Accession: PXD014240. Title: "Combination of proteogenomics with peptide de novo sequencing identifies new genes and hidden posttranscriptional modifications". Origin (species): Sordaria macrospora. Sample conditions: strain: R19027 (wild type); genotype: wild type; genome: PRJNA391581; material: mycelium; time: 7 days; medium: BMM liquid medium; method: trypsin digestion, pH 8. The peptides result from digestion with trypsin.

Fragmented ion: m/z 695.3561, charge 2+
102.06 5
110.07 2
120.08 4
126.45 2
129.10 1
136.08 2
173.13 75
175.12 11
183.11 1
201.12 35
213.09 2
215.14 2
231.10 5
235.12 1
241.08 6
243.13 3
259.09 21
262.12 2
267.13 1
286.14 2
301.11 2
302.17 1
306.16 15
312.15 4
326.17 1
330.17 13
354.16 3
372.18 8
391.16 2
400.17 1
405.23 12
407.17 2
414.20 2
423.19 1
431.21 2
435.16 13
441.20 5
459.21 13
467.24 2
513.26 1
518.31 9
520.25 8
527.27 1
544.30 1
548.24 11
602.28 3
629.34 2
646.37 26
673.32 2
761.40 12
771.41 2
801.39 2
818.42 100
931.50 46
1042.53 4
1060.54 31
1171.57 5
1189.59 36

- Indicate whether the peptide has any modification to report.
  Nope.

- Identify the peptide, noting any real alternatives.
  SIEELGDQLVMR (0.99)

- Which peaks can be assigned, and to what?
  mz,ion
818.42,y7
173.13,a2
931.50,y8
1189.59,y10
201.12,b2
1060.54,y9
646.37,y5
259.09,int(EE)
306.16,y2
459.21,b4
330.17,b3
761.40,y6
405.23,y3
175.12,y1
518.31,y4
372.18,int(IEE)
241.08,int(EE-H2O)
231.10,int(EE-CO)
441.20,b4-H2O
102.06,immonium E
1171.57,y10-H2O
1042.53,y9-H2O
312.15,b3-H2O
354.16,int(IEE-H2O)
243.13,int(IE)
414.20,int(LGDQ)
629.34,y5-NH3
215.14,int(IE-CO)
431.21,a4
801.39,y7-NH3
301.11,int(GDQ)
286.14,int(LGD)
183.11,b2-H2O
302.17,a3

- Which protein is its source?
  Endo-chitosanase (SMACR_00566, A0A8S9A3G0), residues 257 to 268.

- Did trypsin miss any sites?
  None were missed.